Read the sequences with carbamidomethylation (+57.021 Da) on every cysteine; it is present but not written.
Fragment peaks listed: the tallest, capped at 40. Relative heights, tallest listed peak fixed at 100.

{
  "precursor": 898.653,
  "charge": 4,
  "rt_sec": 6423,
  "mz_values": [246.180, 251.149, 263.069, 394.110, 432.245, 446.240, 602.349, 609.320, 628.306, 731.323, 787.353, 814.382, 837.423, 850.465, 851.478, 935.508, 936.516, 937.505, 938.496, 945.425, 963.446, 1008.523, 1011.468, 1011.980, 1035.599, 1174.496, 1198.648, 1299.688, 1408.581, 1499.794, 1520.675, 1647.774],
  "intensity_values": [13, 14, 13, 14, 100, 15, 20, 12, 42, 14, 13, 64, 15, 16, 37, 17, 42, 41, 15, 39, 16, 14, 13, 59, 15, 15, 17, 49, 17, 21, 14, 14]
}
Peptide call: HLTEFWMM[Oxidation]DAEYPFMSHEQSLDLQEAYVK
Estimated confidence: 65%
Alternative assignments: HLTEFWMMDAEYPFM[Oxidation]SHEQSLDLQEAYVK - 25%
Species: Streptococcus mutans
Observed mass: 3590.583 Da
Peak assignments (top candidate): 246.18: y2 | 609.32: y5 | 850.47: y7 | 251.15: b2 | 628.31: b5 | 814.38: b6 | 945.43: b7 | 394.11: internal MM[Oxidation]D

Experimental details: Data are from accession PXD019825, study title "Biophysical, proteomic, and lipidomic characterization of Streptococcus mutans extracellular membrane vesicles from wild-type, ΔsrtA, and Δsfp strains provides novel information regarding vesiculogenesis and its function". Taxonomy: Streptococcus mutans serotype C. Digestion was done with trypsin. Tandem mass spectra were obtained on Q Exactive HF.